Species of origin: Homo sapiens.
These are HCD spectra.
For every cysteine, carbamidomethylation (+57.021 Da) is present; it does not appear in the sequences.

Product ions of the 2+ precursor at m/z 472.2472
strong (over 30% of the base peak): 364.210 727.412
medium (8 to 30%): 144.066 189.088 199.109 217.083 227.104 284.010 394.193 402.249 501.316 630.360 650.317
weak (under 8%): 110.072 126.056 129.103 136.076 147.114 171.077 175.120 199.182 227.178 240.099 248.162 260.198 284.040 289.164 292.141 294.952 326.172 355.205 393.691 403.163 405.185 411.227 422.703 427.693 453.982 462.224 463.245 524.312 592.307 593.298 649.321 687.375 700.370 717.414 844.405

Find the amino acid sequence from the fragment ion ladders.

Neutral mass 942.480 Da (precursor m/z 472.2472, 2+).

y series, C-terminal residue first, counted from water plus a proton (19.018):
y1 175.120: +156.102 = R
y2 289.164: +114.044 = N
y3 402.249: +113.085 = L/I
y4 501.316: +99.067 = V
y5 630.360: +129.044 = E
y6 727.412: +97.052 = P
The gap from the last y ion to the whole peptide (MH+) is 216.08, which corresponds to maybe D + T, or E + S; order not shown

Putting the steps together: (216.08 Da)PEVLNR. This is not a full sequence. Mass does not tell L from I, so L stands for either.

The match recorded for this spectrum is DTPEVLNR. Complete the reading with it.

- DT: calculated 216.075, observed 216.08
The whole peptide comes to 942.477 Da, against 942.480 measured.

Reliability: very strong
Peaks accounted for:
  175.12 y1
  289.16 y2
  402.25 y3
  501.32 y4
  630.36 y5
  727.41 y6
  364.21 y6++
  217.08 b2
  355.21 y6-H2O++
  189.09 a2
  463.25 precursor-H2O++
  199.11 TP internal
  227.10 PE internal
  326.17 PEV internal